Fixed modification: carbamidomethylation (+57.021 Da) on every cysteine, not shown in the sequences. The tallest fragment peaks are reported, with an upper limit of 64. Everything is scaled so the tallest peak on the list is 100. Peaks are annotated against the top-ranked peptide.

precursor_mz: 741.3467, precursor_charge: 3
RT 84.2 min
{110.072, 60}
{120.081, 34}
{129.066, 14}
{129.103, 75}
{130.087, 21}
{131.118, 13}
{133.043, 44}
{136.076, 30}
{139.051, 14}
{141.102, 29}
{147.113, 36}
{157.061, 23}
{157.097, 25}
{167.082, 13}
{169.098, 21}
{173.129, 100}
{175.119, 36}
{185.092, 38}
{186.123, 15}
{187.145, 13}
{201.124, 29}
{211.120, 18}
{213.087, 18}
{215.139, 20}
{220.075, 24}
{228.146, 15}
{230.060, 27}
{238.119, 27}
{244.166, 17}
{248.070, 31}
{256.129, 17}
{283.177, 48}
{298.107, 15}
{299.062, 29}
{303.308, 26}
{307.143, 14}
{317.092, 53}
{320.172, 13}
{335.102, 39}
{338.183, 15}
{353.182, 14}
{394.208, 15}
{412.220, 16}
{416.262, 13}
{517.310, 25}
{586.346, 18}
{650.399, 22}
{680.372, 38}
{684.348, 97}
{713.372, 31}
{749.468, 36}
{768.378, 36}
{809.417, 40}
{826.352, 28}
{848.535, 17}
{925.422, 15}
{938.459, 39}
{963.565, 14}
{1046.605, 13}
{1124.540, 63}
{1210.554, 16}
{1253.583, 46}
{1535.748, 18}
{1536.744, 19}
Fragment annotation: 175.119 is y1 +R | 416.262 is y3 +QI | 517.310 is y4 +T | 680.372 is y5 +Y | 809.417 is y6 +E | 938.459 is y7 +E | 1124.540 is y8 +W | 1253.583 is y9 +E | 1535.748 is y12 +PGK | 768.378 is y12^2 | 248.070 is b2 +CS | 335.102 is b3 +S | 230.060 is b2-H2O | 317.092 is b3-H2O | 133.043 is a1 | 220.075 is a2 | 238.119 is int. SPA-H2O | 256.129 is int. SPA | 283.177 is int. PGK | 353.182 is int. SPAP | 412.220 is int. PGKE | 136.076 is immonium Y | 1536.744 is y12 isotope
Peptide candidates:
* CSSPAPSPGKEWEEYTQIR 99%
Modified residues: only the fixed ones | Molecular formula: C96H144N26O33S | Calculated monoisotopic mass: 2221.0110 Da | Error: +3.3 ppm | Share of listed intensity explained: 40% | Bond coverage: 11 of 18 | Observed mass: 2221.018 Da | Residues whose order the peaks leave open: C1-S2, P4-S7, P8-K10, Q17-I18

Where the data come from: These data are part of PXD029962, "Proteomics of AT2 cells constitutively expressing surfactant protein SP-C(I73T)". The biological source of the sample is Mus musculus. The protein sample was treated with trypsin for digestion. Spectra from Q Exactive HF, fragmentation method HCD.